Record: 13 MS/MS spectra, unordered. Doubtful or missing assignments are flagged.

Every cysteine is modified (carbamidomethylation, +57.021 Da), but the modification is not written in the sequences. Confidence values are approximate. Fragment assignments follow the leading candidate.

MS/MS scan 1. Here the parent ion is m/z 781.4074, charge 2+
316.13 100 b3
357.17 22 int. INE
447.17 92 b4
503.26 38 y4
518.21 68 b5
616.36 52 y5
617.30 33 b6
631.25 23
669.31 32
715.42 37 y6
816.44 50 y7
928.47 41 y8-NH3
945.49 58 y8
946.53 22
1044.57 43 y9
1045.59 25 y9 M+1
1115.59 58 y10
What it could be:
  [Formyl]-GVMMAVETVINELK (prob. 0.40)
  none of these (prob. 0.60)

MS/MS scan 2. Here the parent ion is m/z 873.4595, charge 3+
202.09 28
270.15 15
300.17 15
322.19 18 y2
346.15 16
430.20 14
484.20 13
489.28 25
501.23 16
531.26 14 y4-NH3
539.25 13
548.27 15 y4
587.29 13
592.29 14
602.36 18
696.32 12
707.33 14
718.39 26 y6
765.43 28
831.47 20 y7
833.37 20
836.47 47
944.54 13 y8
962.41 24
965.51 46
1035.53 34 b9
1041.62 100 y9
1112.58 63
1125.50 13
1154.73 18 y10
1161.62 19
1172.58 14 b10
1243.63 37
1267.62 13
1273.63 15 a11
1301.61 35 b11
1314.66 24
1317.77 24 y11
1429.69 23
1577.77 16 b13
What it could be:
  [Dimethyl]-VIVHDDTLNHEYLPILGLPEFR (prob. 0.40)
  none of these (prob. 0.60)

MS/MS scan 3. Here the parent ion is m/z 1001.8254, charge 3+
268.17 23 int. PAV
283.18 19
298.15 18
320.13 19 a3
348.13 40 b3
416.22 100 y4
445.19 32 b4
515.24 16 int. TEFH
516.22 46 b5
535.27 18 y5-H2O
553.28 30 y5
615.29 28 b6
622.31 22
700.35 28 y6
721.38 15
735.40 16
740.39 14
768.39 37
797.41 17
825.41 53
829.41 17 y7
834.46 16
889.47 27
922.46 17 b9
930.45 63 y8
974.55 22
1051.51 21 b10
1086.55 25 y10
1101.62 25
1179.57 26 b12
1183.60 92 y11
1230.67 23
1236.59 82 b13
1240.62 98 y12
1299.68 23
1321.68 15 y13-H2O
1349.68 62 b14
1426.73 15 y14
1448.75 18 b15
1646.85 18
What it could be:
  [Formyl]-DGFPAVLGHEGAGIVESVGPGVTEFHPGDK (prob. 0.80)
  none of these (prob. 0.20)

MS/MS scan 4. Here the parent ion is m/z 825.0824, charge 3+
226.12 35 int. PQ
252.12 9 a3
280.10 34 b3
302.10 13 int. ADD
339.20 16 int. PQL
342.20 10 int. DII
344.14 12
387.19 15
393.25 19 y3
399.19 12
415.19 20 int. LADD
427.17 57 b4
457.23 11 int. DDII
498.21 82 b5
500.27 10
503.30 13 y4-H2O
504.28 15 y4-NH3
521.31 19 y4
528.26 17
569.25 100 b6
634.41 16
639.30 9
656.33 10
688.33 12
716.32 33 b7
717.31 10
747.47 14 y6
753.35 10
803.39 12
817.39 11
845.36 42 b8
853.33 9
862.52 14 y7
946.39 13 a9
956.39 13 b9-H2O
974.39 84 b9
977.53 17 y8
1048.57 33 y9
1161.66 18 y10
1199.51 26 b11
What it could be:
  [Formyl]-GGHFAAFEEPQLLADDIIQFVK (prob. 0.90)
Elemental formula: C115H169N27O34; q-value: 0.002; Protein: Epoxide hydrolase 1 (LOC115596303, A0A671YVR0)

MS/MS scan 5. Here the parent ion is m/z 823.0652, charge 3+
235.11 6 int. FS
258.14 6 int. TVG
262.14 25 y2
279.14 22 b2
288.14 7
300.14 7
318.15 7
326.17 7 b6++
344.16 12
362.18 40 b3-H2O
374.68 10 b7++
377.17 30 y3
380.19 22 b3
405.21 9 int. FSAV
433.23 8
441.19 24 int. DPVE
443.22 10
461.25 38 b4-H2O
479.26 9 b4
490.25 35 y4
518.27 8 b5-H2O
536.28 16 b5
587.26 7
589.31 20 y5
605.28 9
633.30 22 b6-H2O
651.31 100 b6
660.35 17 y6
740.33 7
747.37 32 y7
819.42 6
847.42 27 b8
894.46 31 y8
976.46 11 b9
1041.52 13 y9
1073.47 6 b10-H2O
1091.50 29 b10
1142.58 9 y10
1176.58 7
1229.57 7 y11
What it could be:
  [Formyl]-HITVGDPVEDFSTFFSAVIDDK (prob. 0.90)
Elemental formula: C112H163N25O38; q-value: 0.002; Protein: L-glutamate gamma-semialdehyde dehydrogenase (ALDH4A1, A0A671VPN3)

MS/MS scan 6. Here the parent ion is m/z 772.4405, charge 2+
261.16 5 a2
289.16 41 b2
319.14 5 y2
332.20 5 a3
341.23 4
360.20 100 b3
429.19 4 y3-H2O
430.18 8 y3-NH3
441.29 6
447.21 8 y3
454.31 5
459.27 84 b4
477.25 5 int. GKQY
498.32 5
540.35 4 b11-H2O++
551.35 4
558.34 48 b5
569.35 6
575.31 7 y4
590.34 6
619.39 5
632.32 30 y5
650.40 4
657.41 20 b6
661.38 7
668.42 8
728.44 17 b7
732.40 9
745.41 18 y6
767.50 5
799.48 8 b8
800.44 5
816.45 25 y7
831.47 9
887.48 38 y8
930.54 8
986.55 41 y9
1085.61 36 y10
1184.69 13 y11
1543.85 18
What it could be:
  [Formyl]-FLAVVVAALGKQYH (prob. 0.90)
Elemental formula: C74H114N18O18; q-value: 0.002; Protein: Ba1 globin, like (HBE1, A0A671UR14)

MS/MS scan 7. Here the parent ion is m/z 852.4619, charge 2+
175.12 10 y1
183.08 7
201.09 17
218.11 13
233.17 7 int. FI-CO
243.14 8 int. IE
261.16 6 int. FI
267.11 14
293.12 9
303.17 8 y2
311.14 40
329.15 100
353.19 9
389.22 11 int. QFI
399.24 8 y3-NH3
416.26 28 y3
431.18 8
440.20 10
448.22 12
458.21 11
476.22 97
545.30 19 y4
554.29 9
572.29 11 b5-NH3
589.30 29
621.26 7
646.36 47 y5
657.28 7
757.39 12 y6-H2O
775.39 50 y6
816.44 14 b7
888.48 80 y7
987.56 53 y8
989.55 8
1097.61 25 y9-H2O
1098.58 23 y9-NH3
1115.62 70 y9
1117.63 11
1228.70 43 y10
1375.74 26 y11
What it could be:
  [Dimethyl]-TAQFIQVIETELQR (prob. 0.90)
Elemental formula: C76H126N20O24; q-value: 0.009; Protein: phosphoethanolamine N-methyltransferase (pmt, A0A671VYI3)

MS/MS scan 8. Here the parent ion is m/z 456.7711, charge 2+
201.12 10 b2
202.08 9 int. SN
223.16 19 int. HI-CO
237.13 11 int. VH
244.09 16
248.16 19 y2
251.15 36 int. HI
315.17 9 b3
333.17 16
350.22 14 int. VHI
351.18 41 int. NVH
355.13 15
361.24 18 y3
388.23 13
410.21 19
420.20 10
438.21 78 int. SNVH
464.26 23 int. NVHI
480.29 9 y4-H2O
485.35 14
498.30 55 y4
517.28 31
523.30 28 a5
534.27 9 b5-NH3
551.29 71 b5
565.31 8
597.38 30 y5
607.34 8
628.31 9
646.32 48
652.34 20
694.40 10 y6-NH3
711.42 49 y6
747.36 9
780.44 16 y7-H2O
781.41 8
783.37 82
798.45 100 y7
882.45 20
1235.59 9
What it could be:
  LSNVHITK via the M+1 peak (prob. 0.99)
Elemental formula: C40H70N12O12; Protein: Fetuin B (LOC115591718, A0A671VS13)

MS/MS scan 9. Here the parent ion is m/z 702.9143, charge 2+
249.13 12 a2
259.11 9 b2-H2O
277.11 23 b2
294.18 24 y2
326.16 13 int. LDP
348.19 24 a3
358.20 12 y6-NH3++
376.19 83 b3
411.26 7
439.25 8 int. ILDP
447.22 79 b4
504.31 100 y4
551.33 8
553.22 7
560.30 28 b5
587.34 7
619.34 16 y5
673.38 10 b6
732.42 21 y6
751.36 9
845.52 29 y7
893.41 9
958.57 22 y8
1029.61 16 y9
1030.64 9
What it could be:
  [Formyl]-TFVALILDPIFK (prob. 0.90)
Elemental formula: C70H109N13O17; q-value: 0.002

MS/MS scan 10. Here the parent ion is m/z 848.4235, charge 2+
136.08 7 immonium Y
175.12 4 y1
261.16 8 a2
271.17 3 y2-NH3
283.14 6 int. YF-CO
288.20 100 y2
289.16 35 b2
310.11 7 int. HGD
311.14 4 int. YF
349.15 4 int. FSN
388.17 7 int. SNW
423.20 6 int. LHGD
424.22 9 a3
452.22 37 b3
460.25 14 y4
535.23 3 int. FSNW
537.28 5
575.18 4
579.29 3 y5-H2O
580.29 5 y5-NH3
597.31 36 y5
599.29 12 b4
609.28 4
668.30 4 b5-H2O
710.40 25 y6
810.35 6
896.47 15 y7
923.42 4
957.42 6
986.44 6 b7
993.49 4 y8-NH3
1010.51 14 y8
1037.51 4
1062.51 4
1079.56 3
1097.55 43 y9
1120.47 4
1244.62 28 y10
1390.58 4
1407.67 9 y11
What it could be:
  [Formyl]-FLYFSNWLHGDIR (prob. 0.90)
Elemental formula: C82H110N20O20; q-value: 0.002; Protein: Methanethiol oxidase (SELENBP1, A0A671U4Y0)

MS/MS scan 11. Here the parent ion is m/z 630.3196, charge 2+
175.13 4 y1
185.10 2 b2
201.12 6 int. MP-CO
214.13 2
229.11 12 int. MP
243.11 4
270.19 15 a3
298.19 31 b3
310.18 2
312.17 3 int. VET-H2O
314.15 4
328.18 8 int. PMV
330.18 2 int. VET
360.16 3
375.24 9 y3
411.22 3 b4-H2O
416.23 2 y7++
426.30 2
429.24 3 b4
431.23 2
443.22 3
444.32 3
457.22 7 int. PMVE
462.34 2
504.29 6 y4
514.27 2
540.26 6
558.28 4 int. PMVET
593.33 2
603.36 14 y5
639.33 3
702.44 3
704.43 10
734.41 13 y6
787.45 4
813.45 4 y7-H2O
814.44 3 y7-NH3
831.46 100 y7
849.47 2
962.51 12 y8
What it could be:
  [Formyl]-GVLMPMVETVR (prob. 0.85)
  none of these (prob. 0.15)
Elemental formula: C54H94N14O16S2; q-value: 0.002; Protein: Apolipoprotein A-Ib (apoa1b, A0A671TGB2)

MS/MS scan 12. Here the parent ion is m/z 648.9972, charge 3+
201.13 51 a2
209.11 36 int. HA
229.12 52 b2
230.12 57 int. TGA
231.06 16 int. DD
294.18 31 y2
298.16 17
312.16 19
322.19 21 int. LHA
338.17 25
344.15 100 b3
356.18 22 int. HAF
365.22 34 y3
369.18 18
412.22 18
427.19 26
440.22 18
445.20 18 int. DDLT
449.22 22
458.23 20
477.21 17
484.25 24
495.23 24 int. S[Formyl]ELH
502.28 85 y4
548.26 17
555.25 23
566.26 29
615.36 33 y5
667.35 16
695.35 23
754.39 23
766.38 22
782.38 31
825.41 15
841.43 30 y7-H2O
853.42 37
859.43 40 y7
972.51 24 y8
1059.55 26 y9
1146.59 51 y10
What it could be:
  IDDLTGALSSLS[Formyl]ELHAFK (prob. 0.85)
  none of these (prob. 0.15)
Elemental formula: C86H137N21O30; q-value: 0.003; Protein: Alpha-2 globin (Q19LH2)

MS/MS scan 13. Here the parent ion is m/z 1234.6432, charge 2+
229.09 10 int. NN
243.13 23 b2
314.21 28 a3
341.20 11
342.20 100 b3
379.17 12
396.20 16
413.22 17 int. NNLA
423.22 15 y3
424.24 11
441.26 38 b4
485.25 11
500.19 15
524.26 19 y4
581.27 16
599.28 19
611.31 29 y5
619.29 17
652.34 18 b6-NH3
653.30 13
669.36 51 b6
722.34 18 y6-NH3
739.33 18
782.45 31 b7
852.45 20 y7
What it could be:
  [Formyl]-TLVVNNLAFSATEEVLQSTFEK (prob. 0.40)
  none of these (prob. 0.60)

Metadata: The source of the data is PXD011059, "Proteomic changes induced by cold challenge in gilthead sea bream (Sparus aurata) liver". The sample was prepared from Sparus aurata. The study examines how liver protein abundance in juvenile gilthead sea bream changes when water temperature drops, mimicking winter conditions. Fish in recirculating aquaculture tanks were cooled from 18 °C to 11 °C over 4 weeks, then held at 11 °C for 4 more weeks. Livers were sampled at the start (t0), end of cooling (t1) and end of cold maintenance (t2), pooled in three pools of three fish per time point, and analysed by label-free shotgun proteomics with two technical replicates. The proteins were cleaved with trypsin. Run on Q-Tof Ultima.